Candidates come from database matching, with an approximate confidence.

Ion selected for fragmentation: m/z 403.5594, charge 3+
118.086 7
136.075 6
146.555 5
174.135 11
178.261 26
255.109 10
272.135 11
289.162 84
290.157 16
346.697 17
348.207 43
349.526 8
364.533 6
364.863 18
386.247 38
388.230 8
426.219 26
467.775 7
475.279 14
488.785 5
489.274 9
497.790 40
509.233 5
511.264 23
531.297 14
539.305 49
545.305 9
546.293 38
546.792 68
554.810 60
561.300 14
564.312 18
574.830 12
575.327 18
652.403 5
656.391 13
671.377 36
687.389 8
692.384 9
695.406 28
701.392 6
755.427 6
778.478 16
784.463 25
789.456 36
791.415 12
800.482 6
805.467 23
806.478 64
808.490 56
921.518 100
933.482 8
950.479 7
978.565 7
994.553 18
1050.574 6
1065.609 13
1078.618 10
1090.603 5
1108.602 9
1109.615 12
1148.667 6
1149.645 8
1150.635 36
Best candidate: DRHIRIWNV
ID confidence: firm
Next best: none close
Mods: none | Elemental formula: C54H85N19O13 | Precursor mass error: -0.9 ppm | Explained intensity: 52% | Bonds covered: 7 of 8 | Protein: Cell division cycle protein 20 homolog (CDC20, Q12834) | Stretches of unproven order: D1-R2
Peak annotations:
  921.518 z7
  289.162 c2
  554.810 c8++
  808.490 c6
  539.305 c4
  348.207 c5++
  497.790 c7++
  546.293 b8++
  671.377 z5
  695.406 c5
  426.219 c3
  784.463 z6
  994.553 c7
  531.297 y4
  1109.615 c8 isotope
  272.135 b2
  255.109 b2-NH3
  489.274 b7++
  1108.602 c8
  687.389 y5
  118.086 y1
  800.482 y6

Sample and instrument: organism=Homo sapiens. Conditions of this sample: clinical group: acute myeloid leukemia; extract: HLA-bound peptides (immunoprecipitation). The workflow contained no protease digestion step. The fragments were produced by EThcD.